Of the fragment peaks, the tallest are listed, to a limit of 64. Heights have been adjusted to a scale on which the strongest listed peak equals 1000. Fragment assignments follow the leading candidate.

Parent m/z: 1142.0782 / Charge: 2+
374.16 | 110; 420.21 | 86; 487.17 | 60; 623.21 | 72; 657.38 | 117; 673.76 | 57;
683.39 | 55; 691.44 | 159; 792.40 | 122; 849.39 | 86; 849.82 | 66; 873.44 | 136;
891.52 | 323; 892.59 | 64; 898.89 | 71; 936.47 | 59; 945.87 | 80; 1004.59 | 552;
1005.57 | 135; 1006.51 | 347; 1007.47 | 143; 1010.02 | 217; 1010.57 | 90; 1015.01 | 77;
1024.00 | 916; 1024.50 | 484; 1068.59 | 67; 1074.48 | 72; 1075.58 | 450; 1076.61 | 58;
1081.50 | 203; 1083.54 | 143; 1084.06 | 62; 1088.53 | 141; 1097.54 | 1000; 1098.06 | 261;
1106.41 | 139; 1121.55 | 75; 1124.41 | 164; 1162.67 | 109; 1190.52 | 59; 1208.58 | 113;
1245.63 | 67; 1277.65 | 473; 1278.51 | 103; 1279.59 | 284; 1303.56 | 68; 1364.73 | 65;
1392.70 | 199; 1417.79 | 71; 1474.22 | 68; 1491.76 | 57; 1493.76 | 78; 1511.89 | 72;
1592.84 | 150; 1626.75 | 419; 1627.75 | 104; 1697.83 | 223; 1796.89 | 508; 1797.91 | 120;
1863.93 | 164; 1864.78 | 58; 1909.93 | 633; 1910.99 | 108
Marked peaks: 374.16: y3 | 487.17: y4 | 657.38: y6 | 1006.51: y9 | 1121.55: y10 | 1208.58: y11 | 1279.59: y12 | 1392.70: y13 | 1491.76: y14 | 1592.84: y15 | 1863.93: y18 | 420.21: b1 | 691.44: b4 | 792.40: b5 | 891.52: b6 | 1004.59: b7 | 1075.58: b8 | 1162.67: b9 | 1277.65: b10 | 1364.73: b11 | 1511.89: b12 | 1626.75: b13 | 1697.83: b14 | 1796.89: b15 | 1909.93: b16 | 1024.00: b17^2 | 1097.54: b18^2 | 1190.52: y11-18 | 873.44: b6-18 | 1493.76: b12-18 | 892.59: b6 isotope | 1005.57: b7 isotope | 1007.47: y9 isotope | 1076.61: b8 isotope | 1278.51: b10 isotope | 1627.75: b13 isotope | 1797.91: b15 isotope | 1864.78: y18 isotope | 1910.99: b16 isotope
Hits: {"(+304.21)-DAAETVLASDSFDAVLHFA": 0.99}
Mods: a TMTpro tag on the N-terminus
Molecular formula: C96[13C]7H156N22[15N]2O34
Mass error: +1.2 ppm
Share of listed intensity explained: 75%
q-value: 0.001
Species: Streptomyces formicae
Precursor neutral mass: 2282.142 Da
Peptide ends: one end was not made by the enzyme
Order taken from the database: A2-E4

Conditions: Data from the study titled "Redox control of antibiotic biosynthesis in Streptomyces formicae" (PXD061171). Species sampled: Streptomyces formicae. Sample conditions: material: whole-cell biomass; medium: SFM agar; time: 5 days growth. Peptides were produced with trypsin as the protease. For these measurements the instrument was Orbitrap Eclipse and fragmentation was done by CID. Expect fragment mass errors of up to 0.5 m/z.